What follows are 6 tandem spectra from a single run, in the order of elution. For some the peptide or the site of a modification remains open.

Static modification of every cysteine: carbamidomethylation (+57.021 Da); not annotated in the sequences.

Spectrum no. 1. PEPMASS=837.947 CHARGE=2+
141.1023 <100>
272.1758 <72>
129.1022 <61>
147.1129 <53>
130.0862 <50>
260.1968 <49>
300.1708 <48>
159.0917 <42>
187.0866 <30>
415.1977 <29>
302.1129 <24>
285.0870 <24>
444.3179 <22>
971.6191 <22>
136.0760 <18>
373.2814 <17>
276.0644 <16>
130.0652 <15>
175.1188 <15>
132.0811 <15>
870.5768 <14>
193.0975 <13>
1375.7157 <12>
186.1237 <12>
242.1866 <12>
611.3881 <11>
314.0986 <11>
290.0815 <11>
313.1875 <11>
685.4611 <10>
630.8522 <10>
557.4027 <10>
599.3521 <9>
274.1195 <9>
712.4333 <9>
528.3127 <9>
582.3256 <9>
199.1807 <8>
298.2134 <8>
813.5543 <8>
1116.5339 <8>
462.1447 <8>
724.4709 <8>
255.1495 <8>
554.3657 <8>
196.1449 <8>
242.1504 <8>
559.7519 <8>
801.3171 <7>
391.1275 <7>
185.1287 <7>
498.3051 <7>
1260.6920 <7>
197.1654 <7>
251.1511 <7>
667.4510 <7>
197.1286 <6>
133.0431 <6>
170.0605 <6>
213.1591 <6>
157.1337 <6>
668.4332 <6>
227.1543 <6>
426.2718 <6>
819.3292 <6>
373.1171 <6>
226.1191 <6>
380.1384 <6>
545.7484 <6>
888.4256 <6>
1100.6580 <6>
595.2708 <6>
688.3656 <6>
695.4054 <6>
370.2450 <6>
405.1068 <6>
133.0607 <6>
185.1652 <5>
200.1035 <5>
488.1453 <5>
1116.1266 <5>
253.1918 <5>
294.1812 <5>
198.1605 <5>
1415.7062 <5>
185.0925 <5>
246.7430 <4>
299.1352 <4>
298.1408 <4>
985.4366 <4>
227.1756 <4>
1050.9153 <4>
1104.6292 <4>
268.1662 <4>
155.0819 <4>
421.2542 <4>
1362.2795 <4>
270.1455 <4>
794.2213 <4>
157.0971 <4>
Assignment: LWDCETGKQLALLK
Assignment confidence: confident
Not ruled out: none
Modifications: only the fixed ones; Cleavages seen: 12 of 13; From protein: Eukaryotic translation initiation factor 3 subunit I (EIF3I, Q13347); Organism: Homo sapiens; Stretches of unproven order: L1-W2
Peaks accounted for:
129.1022 y1-H2O
130.0862 y1-NH3
133.0431 Imm-C(cam)
147.1129 y1
159.0917 Imm-W
242.1866 y2-H2O
260.1968 y2
272.1758 a2
298.2134 int. LAL
300.1708 b2
313.1875 int. QLA
370.2450 int. KQL
373.1171 int. CET-H2O
373.2814 y3
391.1275 int. CET
405.1068 int. DCE
415.1977 b3
426.2718 int. QLAL
444.3179 y4
462.1447 int. WDC
557.4027 y5
559.7519 b9^2
630.8522 y11^2
668.4332 y6-NH3
685.4611 y6
688.3656 y12^2
813.5543 y7
870.5768 y8
971.6191 y9
1100.6580 y10
1260.6920 y11
1375.7157 y12
1415.7062 b12

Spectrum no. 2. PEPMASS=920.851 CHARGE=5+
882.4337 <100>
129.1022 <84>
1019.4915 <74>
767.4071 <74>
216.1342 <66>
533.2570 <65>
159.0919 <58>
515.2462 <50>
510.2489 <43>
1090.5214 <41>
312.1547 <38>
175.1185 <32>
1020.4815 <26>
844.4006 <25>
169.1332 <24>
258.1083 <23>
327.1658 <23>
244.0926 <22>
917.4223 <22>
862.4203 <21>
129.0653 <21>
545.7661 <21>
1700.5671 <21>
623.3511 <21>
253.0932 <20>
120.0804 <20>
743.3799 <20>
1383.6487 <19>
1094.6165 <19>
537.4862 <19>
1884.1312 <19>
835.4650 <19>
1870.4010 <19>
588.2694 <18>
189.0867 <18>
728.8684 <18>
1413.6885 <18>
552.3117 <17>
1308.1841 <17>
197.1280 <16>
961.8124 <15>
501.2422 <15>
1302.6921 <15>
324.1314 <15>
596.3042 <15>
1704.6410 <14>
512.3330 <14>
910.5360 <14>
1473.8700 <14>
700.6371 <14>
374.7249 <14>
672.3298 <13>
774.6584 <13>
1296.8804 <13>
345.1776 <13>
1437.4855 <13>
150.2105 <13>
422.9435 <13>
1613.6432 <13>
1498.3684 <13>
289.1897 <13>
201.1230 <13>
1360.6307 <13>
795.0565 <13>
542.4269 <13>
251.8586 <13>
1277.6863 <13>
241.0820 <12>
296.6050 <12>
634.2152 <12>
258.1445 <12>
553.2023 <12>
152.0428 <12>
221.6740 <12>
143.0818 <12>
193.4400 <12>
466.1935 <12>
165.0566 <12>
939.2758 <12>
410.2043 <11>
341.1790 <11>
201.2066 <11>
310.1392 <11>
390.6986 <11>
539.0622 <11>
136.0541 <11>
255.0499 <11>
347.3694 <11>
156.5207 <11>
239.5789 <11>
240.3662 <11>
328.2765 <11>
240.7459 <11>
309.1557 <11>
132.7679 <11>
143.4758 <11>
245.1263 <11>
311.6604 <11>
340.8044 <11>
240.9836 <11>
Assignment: STSKEPVDFEQWIEKDLVHTEGQLQNEEIVAHDGSATYLR with an M+1 precursor
Assignment confidence: fairly confident
Not ruled out: none
Modifications: none; Cleavages seen: 12 of 39; From protein: Intraflagellar transport protein 25 homolog (IFT25, Q9Y547); Organism: Homo sapiens; Stretches of unproven order: S1-T2, S3-E5, P6-D8, F9-E28, I29-V30, G34-S35, Y38-L39
Peaks accounted for:
120.0804 Imm-F
159.0919 Imm-W
175.1185 y1
189.0867 b2
258.1083 b3-H2O
312.1547 int. PVD
324.1314 int. AHD
327.1658 int. SKE-H2O
345.1776 int. SKE
501.2422 y9-H2O^2
510.2489 y9^2
515.2462 b5-H2O
533.2570 b5
545.7661 y10^2
552.3117 y4
588.2694 int. PVDFE
623.3511 y5
767.4071 y7
844.4006 b8
882.4337 y8
1019.4915 y9
1090.5214 y10
1302.6921 y12
1383.6487 b37^3
1413.6885 y13-H2O

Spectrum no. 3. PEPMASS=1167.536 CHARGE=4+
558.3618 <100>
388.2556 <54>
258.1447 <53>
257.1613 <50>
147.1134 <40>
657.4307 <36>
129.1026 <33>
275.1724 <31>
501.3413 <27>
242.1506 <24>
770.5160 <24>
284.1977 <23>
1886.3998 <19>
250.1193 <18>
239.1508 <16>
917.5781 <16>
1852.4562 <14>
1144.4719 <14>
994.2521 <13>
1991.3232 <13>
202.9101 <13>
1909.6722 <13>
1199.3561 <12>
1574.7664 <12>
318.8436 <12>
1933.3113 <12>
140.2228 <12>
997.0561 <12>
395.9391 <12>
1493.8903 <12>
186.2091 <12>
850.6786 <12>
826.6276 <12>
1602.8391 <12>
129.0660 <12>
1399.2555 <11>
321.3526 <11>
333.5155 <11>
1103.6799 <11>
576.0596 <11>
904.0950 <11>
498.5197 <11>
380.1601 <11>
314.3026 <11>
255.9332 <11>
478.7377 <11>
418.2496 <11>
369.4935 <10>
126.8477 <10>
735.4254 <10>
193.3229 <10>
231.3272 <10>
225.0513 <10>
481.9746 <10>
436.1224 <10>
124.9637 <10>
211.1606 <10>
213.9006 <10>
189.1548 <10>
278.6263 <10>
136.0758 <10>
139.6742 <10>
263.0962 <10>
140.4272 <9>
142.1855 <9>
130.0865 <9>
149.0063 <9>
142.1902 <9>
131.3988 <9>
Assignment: NYPNTFWM(ox)NPQYLIKLEEEDEDEEDGESGCTFLVGLIQK
Assignment confidence: tentative
Not ruled out: none
Peaks accounted for:
129.1026 y1-H2O
130.0865 y1-NH3
136.0758 Imm-Y
147.1134 y1
250.1193 a2
257.1613 y2-H2O
258.1447 y2-NH3
275.1724 y2
284.1977 int. GLI
388.2556 y3
501.3413 y4
558.3618 y5
657.4307 y6
770.5160 y7
917.5781 y8

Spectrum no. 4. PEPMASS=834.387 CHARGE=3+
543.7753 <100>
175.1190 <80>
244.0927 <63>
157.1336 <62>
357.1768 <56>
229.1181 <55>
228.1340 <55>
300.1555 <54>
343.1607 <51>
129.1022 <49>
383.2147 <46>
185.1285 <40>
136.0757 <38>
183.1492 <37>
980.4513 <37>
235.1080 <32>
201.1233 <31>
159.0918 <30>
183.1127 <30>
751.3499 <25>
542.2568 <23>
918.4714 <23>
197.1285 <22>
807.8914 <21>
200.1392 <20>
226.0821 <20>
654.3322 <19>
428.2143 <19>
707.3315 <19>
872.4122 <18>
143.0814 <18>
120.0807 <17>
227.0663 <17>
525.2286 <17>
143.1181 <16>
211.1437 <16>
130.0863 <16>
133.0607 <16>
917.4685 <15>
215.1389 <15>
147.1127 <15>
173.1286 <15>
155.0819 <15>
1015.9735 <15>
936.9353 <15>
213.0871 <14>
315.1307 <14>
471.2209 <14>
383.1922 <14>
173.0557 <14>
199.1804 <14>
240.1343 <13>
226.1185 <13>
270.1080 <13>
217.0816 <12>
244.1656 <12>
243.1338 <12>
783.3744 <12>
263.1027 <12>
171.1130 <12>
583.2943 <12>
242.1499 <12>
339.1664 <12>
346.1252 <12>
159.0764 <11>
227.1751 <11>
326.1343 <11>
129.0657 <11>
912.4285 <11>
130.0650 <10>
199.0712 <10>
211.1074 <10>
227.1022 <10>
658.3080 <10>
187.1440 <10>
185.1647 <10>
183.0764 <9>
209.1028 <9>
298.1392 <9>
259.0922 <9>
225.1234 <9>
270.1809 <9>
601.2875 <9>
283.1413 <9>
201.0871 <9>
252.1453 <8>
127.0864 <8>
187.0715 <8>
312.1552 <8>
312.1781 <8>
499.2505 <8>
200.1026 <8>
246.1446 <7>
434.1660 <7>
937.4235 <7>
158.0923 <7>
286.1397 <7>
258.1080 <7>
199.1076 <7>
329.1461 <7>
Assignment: (carb)-ALDQASEEIWNDFREAAEAHR
Assignment confidence: confident
Not ruled out: none
Modifications: carbamylation on the N-terminus; Cleavages seen: 17 of 20; From protein: Methionine aminopeptidase 2 (METAP2, P50579); Organism: Homo sapiens; Stretches of unproven order: A1-L2, F13-R14, A17-E18
Peaks accounted for:
120.0807 Imm-F
158.0923 y1-NH3
159.0918 Imm-W
175.1190 y1
200.1392 a2
228.1340 b2
312.1781 y2
315.1307 int. DQA
343.1607 b3
346.1252 int. SEE
357.1768 int. LDQ
383.2147 y3
428.2143 int. LDQA
471.2209 b4
525.2286 b5-NH3
542.2568 b5
543.7753 y9^2
583.2943 y5
601.2875 y10^2
654.3322 y6
658.3080 y11^2
751.3499 y12^2
783.3744 y7
807.8914 y13^2
872.4122 y14^2
936.9353 y15^2
980.4513 y16^2
1015.9735 y17^2

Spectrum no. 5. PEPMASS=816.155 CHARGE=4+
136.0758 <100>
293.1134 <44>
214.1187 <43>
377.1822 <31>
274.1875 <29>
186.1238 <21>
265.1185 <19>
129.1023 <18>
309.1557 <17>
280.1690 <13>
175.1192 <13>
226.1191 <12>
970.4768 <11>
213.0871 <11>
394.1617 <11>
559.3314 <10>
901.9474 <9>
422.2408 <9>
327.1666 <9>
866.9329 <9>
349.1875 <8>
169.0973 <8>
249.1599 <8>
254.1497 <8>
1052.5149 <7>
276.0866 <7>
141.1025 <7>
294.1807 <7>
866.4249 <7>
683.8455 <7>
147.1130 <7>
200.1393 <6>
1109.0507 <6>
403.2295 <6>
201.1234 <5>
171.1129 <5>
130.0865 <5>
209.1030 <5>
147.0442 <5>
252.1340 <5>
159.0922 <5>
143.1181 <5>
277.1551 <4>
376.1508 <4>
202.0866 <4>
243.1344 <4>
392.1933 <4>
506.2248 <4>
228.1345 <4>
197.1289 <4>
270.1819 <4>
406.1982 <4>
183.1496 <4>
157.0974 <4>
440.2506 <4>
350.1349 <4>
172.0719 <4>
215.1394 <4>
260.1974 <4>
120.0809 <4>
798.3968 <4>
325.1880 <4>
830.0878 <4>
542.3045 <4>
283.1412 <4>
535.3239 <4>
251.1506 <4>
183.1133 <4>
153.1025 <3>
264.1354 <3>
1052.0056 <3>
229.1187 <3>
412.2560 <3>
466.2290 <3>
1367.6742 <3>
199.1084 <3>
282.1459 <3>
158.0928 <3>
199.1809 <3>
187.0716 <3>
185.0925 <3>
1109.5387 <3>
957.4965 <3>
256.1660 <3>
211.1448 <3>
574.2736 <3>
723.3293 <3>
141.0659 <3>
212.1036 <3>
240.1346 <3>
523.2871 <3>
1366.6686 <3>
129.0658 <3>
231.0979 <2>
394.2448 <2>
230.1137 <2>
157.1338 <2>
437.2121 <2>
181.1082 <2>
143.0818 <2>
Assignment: (carb)-GIYETPAGTILYHAHLDIEAFTMDREVR
Assignment confidence: fairly confident
Not ruled out: none
Modifications: carbamylation on the N-terminus; Cleavages seen: 12 of 27; From protein: Argininosuccinate synthase (ASS1, P00966); Organism: Homo sapiens; Stretches of unproven order: G1-I2, T5-L11, H15-D17, I18-D24
Peaks accounted for:
120.0809 Imm-F
129.0658 int. AG
136.0758 Imm-Y
141.1025 int. PA-CO
158.0928 y1-NH3
169.0973 int. PA
171.1129 int. TP-CO
175.1192 y1
181.1082 int. HA-CO
186.1238 a2
197.1289 int. TI-H2O
199.1084 int. TP
201.1234 int. LD-CO
209.1030 int. HA
212.1036 int. AGT-H2O
213.0871 int. ET-H2O
214.1187 b2
215.1394 int. TI
226.1191 int. PAG
229.1187 int. LD
230.1137 int. AGT
231.0979 int. ET
243.1344 int. IE
249.1599 int. IY-CO
251.1506 int. HL
265.1185 int. YE-CO
274.1875 y2
277.1551 int. IY
280.1690 y4^2
293.1134 int. YE
327.1666 int. TPAG
349.1875 a3
376.1508 int. YET-H2O
377.1822 b3
394.1617 int. YET
403.2295 y3
406.1982 int. IYE
437.2121 int. AHLD
440.2506 int. PAGTI
506.2248 b4
542.3045 y4-NH3
559.3314 y4
683.8455 y11^2
866.4249 y14^2
866.9329 y14^2 iso1
901.9474 y15^2
970.4768 y16^2
1052.0056 y17^2
1052.5149 y17^2 iso1
1366.6686 y11
1367.6742 y11 iso1

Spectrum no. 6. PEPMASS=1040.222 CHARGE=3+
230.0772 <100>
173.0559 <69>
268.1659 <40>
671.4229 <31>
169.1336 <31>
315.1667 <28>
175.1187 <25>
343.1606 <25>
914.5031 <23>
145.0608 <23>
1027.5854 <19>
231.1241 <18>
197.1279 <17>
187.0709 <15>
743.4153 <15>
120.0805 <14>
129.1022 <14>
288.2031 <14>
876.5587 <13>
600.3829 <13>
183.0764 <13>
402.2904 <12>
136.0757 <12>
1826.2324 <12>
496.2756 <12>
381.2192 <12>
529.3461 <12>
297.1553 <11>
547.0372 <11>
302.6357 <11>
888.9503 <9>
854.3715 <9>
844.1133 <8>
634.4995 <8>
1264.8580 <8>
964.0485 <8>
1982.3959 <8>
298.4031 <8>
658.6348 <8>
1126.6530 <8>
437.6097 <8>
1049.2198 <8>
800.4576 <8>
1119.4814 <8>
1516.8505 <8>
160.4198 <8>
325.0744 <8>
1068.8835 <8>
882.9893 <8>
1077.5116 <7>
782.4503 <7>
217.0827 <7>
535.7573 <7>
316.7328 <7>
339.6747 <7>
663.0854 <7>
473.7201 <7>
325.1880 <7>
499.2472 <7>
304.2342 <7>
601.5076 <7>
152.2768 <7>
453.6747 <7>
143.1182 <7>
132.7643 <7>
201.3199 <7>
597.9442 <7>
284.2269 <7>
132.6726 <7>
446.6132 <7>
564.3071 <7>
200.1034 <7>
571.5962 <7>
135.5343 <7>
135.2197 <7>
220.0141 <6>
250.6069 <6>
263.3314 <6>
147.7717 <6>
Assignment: (carb)-EGLPVALDKHILGFDTGDAVLNEAAQILR
Assignment confidence: fairly confident
Not ruled out: none
Modifications: carbamylation on the N-terminus; Cleavages seen: 12 of 28; From protein: RNA transcription, translation and transport factor protein (RTRAF, Q9Y224); Organism: Homo sapiens; Stretches of unproven order: P4-A19, Q26-I27
Peaks accounted for:
120.0805 Imm-F
145.0608 a1
169.1336 int. PV-CO
173.0559 b1
175.1187 y1
187.0709 int. DA
197.1279 int. PV
200.1034 int. AQ
217.0827 int. DT
230.0772 b2
268.1659 int. GLP
288.2031 y2
315.1667 a3
343.1606 b3
496.2756 int. PVALD
529.3461 y4
600.3829 y5
671.4229 y6
782.4503 y7-H2O
800.4576 y7
914.5031 y8
1027.5854 y9
1126.6530 y10

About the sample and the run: Organism of origin: Homo sapiens. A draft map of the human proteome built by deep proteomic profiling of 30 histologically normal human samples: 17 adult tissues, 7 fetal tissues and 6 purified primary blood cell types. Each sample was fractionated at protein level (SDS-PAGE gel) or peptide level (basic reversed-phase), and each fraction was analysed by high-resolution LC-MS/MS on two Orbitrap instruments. The enzyme used for digestion was trypsin. The peptide ions were fragmented by HCD.